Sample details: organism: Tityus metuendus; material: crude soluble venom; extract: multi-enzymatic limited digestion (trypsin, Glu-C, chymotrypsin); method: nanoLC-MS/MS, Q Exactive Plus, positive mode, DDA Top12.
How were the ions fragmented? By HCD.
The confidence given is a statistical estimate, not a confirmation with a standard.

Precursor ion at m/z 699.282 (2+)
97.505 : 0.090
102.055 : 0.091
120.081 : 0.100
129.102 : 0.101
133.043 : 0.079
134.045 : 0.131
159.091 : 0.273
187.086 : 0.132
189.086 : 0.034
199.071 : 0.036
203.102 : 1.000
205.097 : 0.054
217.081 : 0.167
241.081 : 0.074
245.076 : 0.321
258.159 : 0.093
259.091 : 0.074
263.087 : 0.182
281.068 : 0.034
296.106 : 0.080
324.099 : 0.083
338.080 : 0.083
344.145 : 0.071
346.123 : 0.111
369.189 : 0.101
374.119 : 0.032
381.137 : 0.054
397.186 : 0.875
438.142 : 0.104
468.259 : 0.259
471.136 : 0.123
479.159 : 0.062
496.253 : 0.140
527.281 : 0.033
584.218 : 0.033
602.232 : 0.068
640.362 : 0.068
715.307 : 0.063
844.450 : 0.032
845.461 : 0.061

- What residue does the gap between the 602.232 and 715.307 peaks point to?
  The match is leucine or isoleucine (L/I): gap 113.075, residue mass 113.084.

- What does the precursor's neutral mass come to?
  1396.549 Da, i.e. (m/z − 1.00728) × 2.

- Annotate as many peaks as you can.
  134.045: y1 | 263.087: y2 | 479.159: y4 | 259.091: b2 | 374.119: b3 | 602.232: b5 | 715.307: b6 | 245.076: y2-H2O | 241.081: b2-H2O | 471.136: b4-H2O | 584.218: b5-H2O | 102.055: a1 | 346.123: a3 | 344.145: DDL internal | 120.081: Imm-F

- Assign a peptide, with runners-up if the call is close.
  EEDDLLGFSEED (prob. 0.99)